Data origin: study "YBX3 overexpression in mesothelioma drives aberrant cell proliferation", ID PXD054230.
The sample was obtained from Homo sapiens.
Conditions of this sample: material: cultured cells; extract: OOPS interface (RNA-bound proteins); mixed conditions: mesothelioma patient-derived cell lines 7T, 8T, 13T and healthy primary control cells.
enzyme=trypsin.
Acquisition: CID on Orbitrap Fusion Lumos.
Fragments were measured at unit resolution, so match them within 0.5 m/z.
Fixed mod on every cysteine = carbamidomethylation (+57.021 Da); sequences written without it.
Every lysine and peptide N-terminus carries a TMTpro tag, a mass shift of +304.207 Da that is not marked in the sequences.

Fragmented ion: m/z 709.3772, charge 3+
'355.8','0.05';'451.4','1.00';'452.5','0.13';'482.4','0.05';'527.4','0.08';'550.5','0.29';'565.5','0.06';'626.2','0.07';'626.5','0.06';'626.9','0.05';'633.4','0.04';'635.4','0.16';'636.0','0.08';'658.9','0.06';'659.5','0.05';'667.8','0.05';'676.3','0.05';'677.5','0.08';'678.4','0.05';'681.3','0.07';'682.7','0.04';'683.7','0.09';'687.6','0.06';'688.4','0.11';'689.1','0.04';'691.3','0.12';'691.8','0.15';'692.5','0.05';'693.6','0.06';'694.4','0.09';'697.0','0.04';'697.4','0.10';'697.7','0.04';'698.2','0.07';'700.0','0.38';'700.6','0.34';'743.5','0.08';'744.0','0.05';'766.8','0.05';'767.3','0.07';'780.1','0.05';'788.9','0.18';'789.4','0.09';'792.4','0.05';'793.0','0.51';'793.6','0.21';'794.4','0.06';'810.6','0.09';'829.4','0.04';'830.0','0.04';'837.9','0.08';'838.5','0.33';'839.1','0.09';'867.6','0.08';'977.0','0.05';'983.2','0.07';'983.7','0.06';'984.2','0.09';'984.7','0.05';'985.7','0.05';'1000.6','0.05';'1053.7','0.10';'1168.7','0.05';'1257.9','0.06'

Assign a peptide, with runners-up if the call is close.
TYQIGWDTFCVK
P(correct): 0.99
Also possible: nothing close

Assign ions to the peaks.
y3(2+) (355.8); y1 (451.4); y1+i (452.5); b6(2+) (527.4); y2 (550.5); b8(2+) (635.4); y8(2+) (658.9); b3 (697.4); b9-H2O(2+) (700.0); b10(2+) (788.9); b4-NH3 (793.6); b4-NH3+i (794.4); b4 (810.6); b11-H2O(2+) (829.4); b11(2+) (838.5); b5 (867.6); b6 (1053.7); b7 (1168.7)

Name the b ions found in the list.
b3, b4, b5, b6, b7, b8, b10 and b11.

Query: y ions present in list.
y1, y2, y3 and y8.

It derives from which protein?
Collagen alpha-1(XII) chain (COL12A1, Q99715), residues 2212 to 2223.